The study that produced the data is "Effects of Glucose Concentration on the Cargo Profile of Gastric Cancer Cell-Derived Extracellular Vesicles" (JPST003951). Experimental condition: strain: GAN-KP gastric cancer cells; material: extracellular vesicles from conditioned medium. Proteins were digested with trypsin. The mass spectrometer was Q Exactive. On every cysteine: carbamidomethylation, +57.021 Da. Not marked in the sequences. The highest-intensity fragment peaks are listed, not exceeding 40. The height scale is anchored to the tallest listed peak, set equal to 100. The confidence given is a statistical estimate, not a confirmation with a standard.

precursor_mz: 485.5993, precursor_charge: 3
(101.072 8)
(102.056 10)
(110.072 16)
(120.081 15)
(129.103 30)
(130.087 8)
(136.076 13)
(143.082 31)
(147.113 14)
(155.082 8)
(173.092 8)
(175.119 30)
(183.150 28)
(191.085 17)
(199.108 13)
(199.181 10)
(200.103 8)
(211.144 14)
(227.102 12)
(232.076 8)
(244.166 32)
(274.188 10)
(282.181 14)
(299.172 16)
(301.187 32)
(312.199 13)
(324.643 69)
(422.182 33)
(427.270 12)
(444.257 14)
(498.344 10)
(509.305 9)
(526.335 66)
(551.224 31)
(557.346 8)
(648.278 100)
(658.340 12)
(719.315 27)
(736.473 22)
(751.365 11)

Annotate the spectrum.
{"y1": 175.119, "y3": 422.182, "y4": 551.224, "y5": 648.278, "y5++": 324.643, "y6": 719.315, "b4": 427.270, "b5": 526.335, "b6++": 312.199, "b7": 736.473, "b2-NH3": 211.144, "b3-NH3": 282.181, "b5-NH3": 509.305, "a5": 498.344, "int PE-CO": 199.108, "int AQ": 200.103, "int PE": 227.102, "int VAQ": 299.172, "imm Q": 101.072, "imm E": 102.056}

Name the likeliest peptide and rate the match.
KVAQVPLAPECSR (99%)

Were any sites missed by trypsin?
Count: 1. Location: after K1.

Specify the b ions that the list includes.
b4, b5, b6 and b7.

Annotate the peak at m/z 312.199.
The ion at m/z 312.199 is b6++, corresponding to the first 6 residues (KVAQVP), charge 2+.

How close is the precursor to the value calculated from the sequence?
The theoretical value, m/z 485.5977, yields a relative error of +3.4 ppm.